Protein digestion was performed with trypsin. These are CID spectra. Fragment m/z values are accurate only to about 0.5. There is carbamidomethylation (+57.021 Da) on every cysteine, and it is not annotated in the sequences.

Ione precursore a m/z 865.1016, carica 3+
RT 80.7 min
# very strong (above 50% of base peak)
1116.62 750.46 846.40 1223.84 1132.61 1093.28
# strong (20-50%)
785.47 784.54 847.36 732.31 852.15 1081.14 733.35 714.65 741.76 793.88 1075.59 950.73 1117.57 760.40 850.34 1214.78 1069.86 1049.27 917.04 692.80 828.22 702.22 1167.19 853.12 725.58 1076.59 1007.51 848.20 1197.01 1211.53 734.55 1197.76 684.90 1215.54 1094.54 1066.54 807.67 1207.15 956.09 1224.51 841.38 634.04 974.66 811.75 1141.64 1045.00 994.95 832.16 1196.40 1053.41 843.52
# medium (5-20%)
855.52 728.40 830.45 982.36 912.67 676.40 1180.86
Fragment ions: 760.40: y(7), 1224.51: y(11), 912.67: y(16) 2+, 807.67: y(21) 3+, 684.90: b(12) 2+, 750.46: b(13) 2+ +M, 793.88: b(14) 2+ +S, 917.04: b(16) 2+ +FV, 974.66: b(17) 2+ +D, 1081.14: b(19) 2+ +NV, 1116.62: b(20) 2+ +A, 1167.19: b(21) 2+ +T, 1223.84: b(22) 2+ +L
Possible sequences:
1. DGVLLRDDENLQMSFVDNVATLK selected as M+1 (good)
Chemical formula: C111H182N30O39S
Calculated mass: 2591.2901 Da
Share of listed intensity explained: 25%
Bonds covered: 11 of 22
Precursor neutral mass: 2592.283 Da (M+1 peak)